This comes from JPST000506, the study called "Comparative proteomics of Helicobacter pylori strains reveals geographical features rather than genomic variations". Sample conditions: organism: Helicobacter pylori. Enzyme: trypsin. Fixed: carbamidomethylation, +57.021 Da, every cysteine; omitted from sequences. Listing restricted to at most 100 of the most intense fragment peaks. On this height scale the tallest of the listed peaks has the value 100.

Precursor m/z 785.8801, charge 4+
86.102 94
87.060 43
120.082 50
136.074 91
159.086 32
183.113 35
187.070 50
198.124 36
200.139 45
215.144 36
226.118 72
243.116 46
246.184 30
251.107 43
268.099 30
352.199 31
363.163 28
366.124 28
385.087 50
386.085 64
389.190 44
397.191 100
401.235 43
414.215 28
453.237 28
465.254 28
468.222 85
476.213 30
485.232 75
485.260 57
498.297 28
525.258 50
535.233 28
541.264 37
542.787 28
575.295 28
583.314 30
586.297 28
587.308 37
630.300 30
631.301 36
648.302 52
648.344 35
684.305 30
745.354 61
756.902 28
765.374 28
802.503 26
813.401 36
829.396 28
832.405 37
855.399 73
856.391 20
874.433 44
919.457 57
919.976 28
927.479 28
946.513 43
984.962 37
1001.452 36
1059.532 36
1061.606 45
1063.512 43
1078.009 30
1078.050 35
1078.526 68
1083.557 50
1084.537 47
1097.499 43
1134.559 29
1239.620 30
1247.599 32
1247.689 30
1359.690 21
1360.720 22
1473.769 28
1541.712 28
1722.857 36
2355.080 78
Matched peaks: imm Y (136.074), a2 (200.139), y2 (246.184), int DSY (366.124), b3-NH3 (397.191), b3 (414.215), y8-NH3++ (465.254), b4-NH3 (468.222), b4 (485.260), b5-H2O (630.300), b5 (648.302), b6 (745.354), b7-H2O (855.399), b7-NH3 (856.391), y15++ (919.457), y8 (946.513), y16++ (984.962), y18++ (1078.009), y9 (1083.557), y19++ (1134.559), y11 (1359.690), y14 (1722.857)
Top candidate: QVWAYPQIGEMDSYLLYHEELESLVK
Confidence in the match: good, 90%
Mods: none
Formula: C145H214N32O44S
Theoretical neutral mass: 3139.5212 Da
Precursor mass error: -9.5 ppm
Backbone bonds with an ion: 13 of 25
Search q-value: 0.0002